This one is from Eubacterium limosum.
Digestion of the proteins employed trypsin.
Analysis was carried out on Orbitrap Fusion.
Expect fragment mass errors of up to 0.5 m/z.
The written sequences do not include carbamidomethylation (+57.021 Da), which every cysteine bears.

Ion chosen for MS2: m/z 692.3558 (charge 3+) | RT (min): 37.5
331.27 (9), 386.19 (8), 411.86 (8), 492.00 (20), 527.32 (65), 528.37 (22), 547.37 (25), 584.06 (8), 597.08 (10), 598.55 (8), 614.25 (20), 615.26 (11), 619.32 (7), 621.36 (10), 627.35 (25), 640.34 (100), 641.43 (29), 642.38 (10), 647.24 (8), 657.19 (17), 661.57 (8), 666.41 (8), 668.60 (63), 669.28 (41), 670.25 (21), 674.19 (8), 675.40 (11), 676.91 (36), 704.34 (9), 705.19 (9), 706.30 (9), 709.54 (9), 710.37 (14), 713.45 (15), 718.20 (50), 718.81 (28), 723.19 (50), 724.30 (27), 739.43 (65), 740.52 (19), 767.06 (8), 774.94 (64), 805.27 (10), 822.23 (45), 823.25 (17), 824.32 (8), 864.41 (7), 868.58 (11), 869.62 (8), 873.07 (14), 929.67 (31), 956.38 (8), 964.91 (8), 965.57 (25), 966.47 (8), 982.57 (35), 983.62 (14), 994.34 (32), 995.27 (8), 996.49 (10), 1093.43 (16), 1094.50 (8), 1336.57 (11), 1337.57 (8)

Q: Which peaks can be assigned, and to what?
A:
331.27 → y(3) +LAK
527.32 → y(5) +PV
640.34 → y(6) +L
739.43 → y(7) +V
868.58 → y(8) +E
982.57 → y(9) +N
492.00 → y(9)^2
627.35 → y(12)^2 +GDV
676.91 → y(13)^2 +V
723.19 → b(6)
822.23 → b(7) +V
994.34 → b(9) +GD
1093.43 → b(10) +V
547.37 → b(10)^2
1336.57 → b(12) +NE
668.60 → b(12)^2
718.20 → b(13)^2 +V
774.94 → b(14)^2 +L
873.07 → b(16)^2 +PV
929.67 → b(17)^2 +L
964.91 → b(18)^2 +A
805.27 → b(7)-17
528.37 → y(5) isotope
641.43 → y(6) isotope
724.30 → b(6) isotope
740.52 → y(7) isotope
823.25 → b(7) isotope
983.62 → y(9) isotope
995.27 → b(9) isotope
1094.50 → b(10) isotope
1337.57 → b(12) isotope

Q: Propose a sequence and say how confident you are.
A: NCDYGIVGDVNEVLPVLAK
Probability: 0.99

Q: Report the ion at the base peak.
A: What appears at m/z 640.34 is y(6), namely the last 6 residues (LPVLAK), charge 1+.